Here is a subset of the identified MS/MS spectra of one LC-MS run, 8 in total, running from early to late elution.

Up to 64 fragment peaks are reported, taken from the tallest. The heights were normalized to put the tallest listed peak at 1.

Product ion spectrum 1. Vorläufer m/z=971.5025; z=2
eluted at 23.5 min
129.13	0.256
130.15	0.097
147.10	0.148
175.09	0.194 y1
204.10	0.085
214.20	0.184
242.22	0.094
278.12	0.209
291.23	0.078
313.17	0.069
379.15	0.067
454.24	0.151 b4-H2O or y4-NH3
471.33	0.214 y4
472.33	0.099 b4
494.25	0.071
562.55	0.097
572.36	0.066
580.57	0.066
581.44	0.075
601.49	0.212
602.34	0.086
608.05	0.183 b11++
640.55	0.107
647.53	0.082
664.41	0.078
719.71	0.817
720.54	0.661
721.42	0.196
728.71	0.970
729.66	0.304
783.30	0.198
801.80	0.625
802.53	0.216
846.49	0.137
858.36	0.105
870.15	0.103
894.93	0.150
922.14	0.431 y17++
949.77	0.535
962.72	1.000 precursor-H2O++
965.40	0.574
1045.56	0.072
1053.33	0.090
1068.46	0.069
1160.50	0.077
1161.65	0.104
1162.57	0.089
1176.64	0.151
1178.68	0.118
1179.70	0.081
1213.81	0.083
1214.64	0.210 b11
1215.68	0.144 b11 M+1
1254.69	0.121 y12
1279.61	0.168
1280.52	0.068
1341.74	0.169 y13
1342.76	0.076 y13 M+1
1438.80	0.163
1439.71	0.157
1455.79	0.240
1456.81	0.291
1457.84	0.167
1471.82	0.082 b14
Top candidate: VSREESPSQLTSAVPAQR
Certainty: fairly confident, 90%
Precursor error: -0.6 ppm
Intensity explained: 24%
From protein: Pleckstrin homology domain containing, family G (with RhoGef domain) member 1 (Plekhg1, A0A5F8MPP0)
Neutral mass: 1940.990 Da

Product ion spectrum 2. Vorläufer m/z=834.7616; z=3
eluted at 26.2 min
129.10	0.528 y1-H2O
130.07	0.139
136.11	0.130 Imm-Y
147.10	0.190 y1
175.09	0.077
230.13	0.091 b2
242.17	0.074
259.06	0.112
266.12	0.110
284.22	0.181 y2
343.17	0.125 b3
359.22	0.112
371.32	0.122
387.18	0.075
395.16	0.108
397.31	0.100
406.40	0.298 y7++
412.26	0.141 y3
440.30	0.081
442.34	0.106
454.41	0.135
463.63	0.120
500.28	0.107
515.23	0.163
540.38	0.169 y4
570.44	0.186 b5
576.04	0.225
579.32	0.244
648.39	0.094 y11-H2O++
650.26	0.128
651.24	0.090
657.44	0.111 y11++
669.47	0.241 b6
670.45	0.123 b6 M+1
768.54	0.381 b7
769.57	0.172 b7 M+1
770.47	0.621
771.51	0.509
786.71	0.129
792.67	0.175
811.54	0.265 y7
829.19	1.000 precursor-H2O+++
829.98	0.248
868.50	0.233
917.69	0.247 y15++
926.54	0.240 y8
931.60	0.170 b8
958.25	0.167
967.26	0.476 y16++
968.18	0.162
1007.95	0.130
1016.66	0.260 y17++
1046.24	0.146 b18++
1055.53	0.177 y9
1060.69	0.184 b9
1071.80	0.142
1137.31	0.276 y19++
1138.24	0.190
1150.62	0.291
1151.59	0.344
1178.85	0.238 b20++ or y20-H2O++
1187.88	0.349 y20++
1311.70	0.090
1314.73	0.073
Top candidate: KTLQVVVYEEEEEDGTLKQHK
Certainty: confident, 99%
Precursor error: -0.8 ppm
Intensity explained: 55%
Neutral mass: 2501.263 Da

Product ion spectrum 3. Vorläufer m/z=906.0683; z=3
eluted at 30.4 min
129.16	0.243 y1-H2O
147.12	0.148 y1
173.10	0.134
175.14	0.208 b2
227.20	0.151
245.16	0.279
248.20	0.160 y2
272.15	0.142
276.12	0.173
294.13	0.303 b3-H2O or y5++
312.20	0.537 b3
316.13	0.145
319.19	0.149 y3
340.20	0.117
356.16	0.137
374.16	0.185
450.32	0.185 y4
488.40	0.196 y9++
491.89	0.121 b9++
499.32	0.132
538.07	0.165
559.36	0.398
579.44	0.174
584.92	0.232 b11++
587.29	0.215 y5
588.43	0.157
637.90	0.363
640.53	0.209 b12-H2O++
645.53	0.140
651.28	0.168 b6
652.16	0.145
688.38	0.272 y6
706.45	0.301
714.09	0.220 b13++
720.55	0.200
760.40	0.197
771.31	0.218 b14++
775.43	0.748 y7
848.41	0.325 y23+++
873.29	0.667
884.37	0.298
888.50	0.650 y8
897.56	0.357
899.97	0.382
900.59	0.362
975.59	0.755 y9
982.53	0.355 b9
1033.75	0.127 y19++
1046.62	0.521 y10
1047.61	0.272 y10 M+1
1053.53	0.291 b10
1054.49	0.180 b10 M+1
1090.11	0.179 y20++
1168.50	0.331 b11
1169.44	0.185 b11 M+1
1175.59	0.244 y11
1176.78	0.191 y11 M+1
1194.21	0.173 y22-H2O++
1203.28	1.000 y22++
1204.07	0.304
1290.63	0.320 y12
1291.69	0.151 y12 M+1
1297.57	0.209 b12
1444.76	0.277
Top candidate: SSHPELTTEADEEDEASLSTHMATK
Certainty: confident, 99%
Precursor error: +0.5 ppm
Intensity explained: 63%
From protein: Dystonin (Dst, Q91ZU6)
Neutral mass: 2715.183 Da

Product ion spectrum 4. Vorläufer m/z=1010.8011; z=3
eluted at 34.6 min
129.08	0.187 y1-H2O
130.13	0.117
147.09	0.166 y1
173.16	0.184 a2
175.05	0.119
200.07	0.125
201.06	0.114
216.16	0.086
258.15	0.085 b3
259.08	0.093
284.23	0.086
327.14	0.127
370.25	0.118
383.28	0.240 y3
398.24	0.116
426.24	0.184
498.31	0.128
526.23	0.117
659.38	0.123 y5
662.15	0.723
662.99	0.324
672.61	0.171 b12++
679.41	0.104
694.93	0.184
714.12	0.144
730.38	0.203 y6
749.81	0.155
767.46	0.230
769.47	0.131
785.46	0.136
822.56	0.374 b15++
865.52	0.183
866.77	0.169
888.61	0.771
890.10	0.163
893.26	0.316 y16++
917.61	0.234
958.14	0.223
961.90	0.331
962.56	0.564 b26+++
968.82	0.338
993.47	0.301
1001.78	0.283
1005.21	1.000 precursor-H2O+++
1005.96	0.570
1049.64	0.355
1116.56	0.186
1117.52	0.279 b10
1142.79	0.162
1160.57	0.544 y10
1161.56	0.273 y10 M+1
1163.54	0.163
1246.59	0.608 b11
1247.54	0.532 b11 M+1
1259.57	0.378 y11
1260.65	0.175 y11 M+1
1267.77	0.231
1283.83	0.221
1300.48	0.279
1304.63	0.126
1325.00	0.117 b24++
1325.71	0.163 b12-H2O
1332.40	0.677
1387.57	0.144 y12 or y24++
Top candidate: TVGTDRETEQEPTQAQVEDADAFEHVK
Certainty: fairly confident, 90%
Precursor error: -1.2 ppm
Intensity explained: 41%
From protein: Midasin (Mdn1, A2ANY6)
Neutral mass: 3029.381 Da

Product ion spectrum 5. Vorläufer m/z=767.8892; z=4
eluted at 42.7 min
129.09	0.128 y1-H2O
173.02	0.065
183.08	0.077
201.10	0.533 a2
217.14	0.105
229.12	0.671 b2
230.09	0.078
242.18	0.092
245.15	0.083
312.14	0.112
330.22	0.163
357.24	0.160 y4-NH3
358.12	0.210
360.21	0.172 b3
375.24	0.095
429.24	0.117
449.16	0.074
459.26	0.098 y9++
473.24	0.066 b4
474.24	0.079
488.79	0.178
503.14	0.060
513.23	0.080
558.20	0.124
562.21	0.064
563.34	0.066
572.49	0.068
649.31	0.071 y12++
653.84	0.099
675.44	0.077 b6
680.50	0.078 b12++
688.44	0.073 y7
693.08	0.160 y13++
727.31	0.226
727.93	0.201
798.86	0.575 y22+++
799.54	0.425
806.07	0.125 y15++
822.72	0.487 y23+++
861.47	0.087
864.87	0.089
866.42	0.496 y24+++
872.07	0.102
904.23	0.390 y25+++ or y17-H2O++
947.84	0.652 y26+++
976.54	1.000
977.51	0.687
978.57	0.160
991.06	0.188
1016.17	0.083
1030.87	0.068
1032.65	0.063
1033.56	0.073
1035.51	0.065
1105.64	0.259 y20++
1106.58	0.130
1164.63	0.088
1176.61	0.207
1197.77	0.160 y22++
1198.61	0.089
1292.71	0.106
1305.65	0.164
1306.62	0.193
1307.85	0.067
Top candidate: VEMLMAPSKEQDVLLSHQDTKQEGGLGK
Certainty: confident, 99%
Precursor error: -1.3 ppm
Intensity explained: 45%
From protein: Kinectin (Ktn1, Q61595)
Neutral mass: 3067.528 Da

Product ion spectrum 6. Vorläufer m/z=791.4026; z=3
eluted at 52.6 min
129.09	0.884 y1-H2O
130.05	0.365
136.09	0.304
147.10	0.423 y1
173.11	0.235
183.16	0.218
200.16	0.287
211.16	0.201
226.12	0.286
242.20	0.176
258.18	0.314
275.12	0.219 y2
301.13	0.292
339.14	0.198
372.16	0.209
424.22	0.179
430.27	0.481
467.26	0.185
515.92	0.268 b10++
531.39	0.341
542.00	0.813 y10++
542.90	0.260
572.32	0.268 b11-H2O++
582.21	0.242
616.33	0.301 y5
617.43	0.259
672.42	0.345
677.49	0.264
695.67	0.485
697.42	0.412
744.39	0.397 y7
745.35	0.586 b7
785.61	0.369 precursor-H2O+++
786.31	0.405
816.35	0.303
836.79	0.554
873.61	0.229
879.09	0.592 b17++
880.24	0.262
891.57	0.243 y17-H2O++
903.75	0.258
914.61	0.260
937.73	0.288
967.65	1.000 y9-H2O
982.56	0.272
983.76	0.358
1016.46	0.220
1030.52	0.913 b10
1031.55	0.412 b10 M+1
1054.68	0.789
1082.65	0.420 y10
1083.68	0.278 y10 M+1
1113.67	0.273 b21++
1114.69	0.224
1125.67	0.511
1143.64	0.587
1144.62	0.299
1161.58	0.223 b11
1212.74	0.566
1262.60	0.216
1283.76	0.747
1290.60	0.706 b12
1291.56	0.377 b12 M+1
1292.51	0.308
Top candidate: TLDRSGDLGDMEPLKGAPLMQK
Certainty: fairly confident, 90%
Precursor error: -0.7 ppm
Intensity explained: 41%
From protein: Catenin delta-1 (Ctnnd1, P30999)
Neutral mass: 2371.186 Da

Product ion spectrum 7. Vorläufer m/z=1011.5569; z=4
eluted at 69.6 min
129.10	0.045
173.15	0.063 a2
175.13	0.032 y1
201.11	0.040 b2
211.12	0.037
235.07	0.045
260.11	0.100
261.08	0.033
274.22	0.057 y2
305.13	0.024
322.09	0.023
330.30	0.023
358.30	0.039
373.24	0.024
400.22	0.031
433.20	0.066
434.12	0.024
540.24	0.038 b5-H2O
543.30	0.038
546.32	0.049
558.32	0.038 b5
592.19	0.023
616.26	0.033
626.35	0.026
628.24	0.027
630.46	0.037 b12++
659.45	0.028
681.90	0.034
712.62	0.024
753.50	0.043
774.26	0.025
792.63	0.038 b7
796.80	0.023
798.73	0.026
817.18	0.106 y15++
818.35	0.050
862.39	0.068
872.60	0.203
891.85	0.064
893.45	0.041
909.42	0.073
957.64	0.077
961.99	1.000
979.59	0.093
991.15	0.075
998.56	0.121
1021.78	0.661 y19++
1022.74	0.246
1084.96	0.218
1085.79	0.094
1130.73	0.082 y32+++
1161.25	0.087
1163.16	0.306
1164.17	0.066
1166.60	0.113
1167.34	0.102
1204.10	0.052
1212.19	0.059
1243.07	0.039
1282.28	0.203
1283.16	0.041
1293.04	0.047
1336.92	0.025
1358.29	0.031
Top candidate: TVPLFPHPSVPSLSPTESKPALQPSPPTSPVRTPLEVR
Certainty: fairly confident, 90%
Precursor error: +2.3 ppm
Intensity explained: 21%
From protein: Pleckstrin homology domain-containing family A member 7 (Plekha7, Q3UIL6)
Neutral mass: 4042.198 Da

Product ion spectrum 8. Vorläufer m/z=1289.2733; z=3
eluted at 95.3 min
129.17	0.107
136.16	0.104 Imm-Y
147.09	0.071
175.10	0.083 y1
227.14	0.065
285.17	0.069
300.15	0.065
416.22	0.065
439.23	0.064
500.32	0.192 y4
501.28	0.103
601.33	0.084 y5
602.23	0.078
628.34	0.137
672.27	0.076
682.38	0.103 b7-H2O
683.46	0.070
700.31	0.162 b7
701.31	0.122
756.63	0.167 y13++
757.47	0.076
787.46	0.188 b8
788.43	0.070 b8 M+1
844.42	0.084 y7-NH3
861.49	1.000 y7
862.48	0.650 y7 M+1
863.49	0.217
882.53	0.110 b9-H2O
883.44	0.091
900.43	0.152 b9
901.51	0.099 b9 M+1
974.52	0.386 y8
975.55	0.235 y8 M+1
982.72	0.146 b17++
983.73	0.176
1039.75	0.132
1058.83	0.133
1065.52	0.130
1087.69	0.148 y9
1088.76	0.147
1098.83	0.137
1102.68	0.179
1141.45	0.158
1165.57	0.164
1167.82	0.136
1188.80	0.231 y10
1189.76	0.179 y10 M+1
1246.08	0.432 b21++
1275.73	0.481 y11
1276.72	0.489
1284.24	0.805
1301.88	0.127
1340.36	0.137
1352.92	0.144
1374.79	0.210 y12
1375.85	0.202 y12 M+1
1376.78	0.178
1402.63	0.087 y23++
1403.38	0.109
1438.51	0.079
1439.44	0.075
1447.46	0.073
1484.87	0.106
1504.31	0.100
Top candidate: TDSTGTHSLYTTYQDYEIMFHVSTLLPYTPNNR
Certainty: fairly confident, 90%
Precursor error: +1.0 ppm
Intensity explained: 53%
From protein: Signal-induced proliferation-associated 1-like protein 3 (Sipa1l3, G3X9J0)
Neutral mass: 3864.798 Da

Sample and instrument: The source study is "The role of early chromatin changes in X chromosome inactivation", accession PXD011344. Sample origin: Mus musculus. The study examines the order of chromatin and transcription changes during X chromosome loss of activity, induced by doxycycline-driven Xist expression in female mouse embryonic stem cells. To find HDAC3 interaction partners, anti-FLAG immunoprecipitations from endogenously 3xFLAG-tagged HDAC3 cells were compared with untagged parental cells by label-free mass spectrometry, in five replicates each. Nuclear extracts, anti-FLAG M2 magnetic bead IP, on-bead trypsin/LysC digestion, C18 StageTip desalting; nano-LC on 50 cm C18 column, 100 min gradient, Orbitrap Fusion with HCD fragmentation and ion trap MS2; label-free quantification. Sample details: strain: TX1072 female embryonic stem cell line or derived clone; material: embryonic stem cell nuclear extract; extract: anti-FLAG immunoprecipitation, on-bead digest. Proteins were proteolysed with trypsin. For these measurements the instrument was Orbitrap Fusion and fragmentation was done by HCD. Fragment m/z values are accurate only to about 0.5.